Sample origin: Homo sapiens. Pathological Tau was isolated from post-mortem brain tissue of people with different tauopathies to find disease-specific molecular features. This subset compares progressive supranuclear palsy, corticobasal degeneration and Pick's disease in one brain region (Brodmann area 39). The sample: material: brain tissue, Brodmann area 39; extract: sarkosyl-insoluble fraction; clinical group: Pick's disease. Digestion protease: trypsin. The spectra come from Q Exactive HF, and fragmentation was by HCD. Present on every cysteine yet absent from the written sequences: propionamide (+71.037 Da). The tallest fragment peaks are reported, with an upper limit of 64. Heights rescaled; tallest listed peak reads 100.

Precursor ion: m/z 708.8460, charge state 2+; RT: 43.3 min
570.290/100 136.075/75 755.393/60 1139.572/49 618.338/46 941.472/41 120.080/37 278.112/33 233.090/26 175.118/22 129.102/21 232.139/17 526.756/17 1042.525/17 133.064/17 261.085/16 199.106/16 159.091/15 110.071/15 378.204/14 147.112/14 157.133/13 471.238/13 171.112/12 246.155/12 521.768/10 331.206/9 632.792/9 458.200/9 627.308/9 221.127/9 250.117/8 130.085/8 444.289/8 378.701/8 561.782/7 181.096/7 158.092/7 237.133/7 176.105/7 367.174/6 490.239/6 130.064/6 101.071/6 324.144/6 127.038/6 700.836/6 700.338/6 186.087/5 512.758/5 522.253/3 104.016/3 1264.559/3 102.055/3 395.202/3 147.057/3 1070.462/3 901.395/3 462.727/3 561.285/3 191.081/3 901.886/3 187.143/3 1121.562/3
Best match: YNPTWHCIVGR (99%)
Mods: only the fixed ones
Elemental formula: C64H93N19O16S
Mass error: +0.4 ppm
Share of listed intensity explained: 71%
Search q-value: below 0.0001
Ion assignments:
570.290/100(y9++) 136.075/75(imm. Y) 755.393/60(y6) 1139.572/49(y9) 618.338/46(y5) 941.472/41(y7) 120.080/37(?) 278.112/33(b2) 233.090/26(?) 175.118/22(y1) 129.102/21(?) 232.139/17(y2) 526.756/17(?) 1042.525/17(y8) 133.064/17(?) 261.085/16(b2-NH3) 199.106/16(internal PT) 159.091/15(imm. W) 110.071/15(imm. H) 378.204/14(y6++) 147.112/14(?) 157.133/13(?) 471.238/13(y7++) 171.112/12(internal PT-CO) 246.155/12(?) 521.768/10(y8++) 331.206/9(y3) 632.792/9(?) 458.200/9(b4-H2O) 627.308/9(y10++) 221.127/9(?) 250.117/8(a2) 130.085/8(?) 444.289/8(y4) 378.701/8(?) 561.782/7(y9-NH3++) 181.096/7(internal PT-H2O) 158.092/7(y1-NH3) 237.133/7(?) 176.105/7(?) 367.174/6(?) 490.239/6(?) 130.064/6(?) 101.071/6(?) 324.144/6(internal WH) 127.038/6(?) 700.836/6(parent-NH3++ iso1) 700.338/6(parent-NH3++) 186.087/5(?) 512.758/5(y8-H2O++) 522.253/3(?) 104.016/3(?) 1264.559/3(?) 102.055/3(?) 395.202/3(?) 147.057/3(?) 1070.462/3(?) 901.395/3(?) 462.727/3(y7-NH3++) 561.285/3(y9-H2O++) 191.081/3(?) 901.886/3(?) 187.143/3(?) 1121.562/3(y9-H2O)